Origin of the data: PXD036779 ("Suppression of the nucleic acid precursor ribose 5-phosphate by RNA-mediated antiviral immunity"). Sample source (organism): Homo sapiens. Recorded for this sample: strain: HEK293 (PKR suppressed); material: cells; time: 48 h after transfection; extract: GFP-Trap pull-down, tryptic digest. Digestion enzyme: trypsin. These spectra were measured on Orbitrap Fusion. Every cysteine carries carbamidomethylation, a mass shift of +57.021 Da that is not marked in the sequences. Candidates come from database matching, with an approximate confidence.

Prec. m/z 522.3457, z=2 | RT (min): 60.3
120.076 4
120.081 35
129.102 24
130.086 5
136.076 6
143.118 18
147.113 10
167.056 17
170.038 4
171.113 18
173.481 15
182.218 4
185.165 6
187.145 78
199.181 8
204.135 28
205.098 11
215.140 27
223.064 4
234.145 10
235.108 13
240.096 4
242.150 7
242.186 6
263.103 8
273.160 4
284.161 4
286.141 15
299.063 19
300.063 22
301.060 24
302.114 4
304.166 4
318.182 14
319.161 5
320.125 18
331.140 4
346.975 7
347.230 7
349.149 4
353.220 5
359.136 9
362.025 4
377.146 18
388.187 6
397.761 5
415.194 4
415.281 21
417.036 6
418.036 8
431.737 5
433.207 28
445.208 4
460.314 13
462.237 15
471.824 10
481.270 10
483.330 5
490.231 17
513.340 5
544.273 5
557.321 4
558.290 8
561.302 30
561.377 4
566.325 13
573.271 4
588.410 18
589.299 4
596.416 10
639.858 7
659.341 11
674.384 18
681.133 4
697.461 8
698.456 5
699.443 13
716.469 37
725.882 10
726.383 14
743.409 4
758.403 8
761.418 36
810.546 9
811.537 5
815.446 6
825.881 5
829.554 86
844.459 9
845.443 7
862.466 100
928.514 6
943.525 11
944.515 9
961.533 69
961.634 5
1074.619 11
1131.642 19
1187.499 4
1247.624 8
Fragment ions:
147.11	y1 +K
234.15	y2 +S
347.23	y3 +L
460.31	y4 +L
588.41	y5 +K
716.47	y6 +Q
829.55	y7 +L
415.28	y7++
471.82	y8++ +L
215.14	b2 +TL
697.46	b6
810.55	b7 +L
129.10	y1-H2O
130.09	y1-NH3
698.46	y6-H2O
699.44	y6-NH3
811.54	y7-H2O
187.15	a2
513.34	prec-H2O++
483.33	LLQK internal
Interpretation: TLLQKLLSK (99%)
Modified residues: none | Chemical formula: C48H90N12O13 | Theoretical neutral mass: 1042.6750 Da | Protein: Interferon-induced, double-stranded RNA-activated protein kinase (EIF2AK2, P19525) | Location: 513-521 | Taxon: Homo sapiens | Precursor neutral mass: 1042.677 Da